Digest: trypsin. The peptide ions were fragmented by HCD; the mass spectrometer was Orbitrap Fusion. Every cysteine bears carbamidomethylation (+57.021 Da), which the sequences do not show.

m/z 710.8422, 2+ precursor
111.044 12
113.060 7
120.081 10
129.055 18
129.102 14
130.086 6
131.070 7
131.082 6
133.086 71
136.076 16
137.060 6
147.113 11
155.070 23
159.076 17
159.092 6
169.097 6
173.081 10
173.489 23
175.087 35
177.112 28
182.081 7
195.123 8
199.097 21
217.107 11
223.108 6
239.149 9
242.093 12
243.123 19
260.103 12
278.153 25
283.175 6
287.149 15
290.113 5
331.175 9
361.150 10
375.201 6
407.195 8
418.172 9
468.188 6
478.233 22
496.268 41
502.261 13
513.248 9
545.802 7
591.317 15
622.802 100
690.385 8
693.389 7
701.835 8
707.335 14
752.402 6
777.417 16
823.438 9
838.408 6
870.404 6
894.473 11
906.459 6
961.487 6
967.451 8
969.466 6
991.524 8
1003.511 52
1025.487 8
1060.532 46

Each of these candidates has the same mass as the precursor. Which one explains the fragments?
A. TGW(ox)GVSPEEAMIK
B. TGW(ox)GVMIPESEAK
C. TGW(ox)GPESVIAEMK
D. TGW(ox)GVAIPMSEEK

Option: C; peptide: TGW(ox)GPESVIAEMK. Matches among the b and y ions: 8 for A, 7 for B, 14 for C and 7 for D.

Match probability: 0.90
Peak assignments:
y1	147.113
y2	278.153
y3	407.195
y4	478.233
y5	591.317
y6	690.385
y7	777.417
y8	906.459
y9	1003.511
y9^2+	502.261
y10	1060.532
b2	159.076
b3	361.150
b4	418.172
y1-H2O	129.102
y1-NH3	130.086
y11-H2O^2+	622.802
a2	131.082
parent-H2O^2+	701.835
immonium W	159.092